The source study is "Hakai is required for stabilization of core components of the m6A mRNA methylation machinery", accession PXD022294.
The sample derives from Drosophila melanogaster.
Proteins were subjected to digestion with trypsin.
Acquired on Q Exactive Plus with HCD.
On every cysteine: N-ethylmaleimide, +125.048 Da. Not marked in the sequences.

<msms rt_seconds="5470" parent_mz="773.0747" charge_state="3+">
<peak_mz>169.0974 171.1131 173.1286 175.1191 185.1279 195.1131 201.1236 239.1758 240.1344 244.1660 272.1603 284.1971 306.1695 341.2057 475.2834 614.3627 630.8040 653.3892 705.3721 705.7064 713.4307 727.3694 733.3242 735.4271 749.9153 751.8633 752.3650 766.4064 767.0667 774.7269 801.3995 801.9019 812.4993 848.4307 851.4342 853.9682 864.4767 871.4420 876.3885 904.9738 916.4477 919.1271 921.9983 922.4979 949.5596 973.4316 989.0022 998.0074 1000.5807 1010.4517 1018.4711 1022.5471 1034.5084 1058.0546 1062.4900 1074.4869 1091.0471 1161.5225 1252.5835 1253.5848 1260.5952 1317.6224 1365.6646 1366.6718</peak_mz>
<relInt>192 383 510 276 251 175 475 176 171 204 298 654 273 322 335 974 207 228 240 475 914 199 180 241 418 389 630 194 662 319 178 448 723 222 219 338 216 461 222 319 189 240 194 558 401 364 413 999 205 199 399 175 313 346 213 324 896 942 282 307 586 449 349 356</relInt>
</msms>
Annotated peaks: 306.1695 is b2-NH3 | 341.2057 is y2 | 630.8040 is y11++ | 727.3694 is y13++ | 735.4271 is b6 | 767.0667 is p-H2O+++ | 848.4307 is y15++ | 864.4767 is b7 | 871.4420 is y8 | 904.9738 is y16++ | 989.0022 is b18++ | 998.0074 is y18++ | 1000.5807 is b8 | 1034.5084 is y9 | 1091.0471 is y19++ | 1260.5952 is y11 | 1317.6224 is y12
Proposed peptide: K[+8.0142]WGELIEK[+8.0142]GPEYGTTEAAWK[+8.0142] - near certain
Elemental formula: C88[13C]18H157N19[15N]6O32
Theoretical neutral mass: 2316.1852 Da
Matched intensity: 29%
Taxon: Drosophila melanogaster
Measured neutral mass: 2316.202 Da
Order taken from the database: G3-E4, P10-E11, G13-A18, W19-K20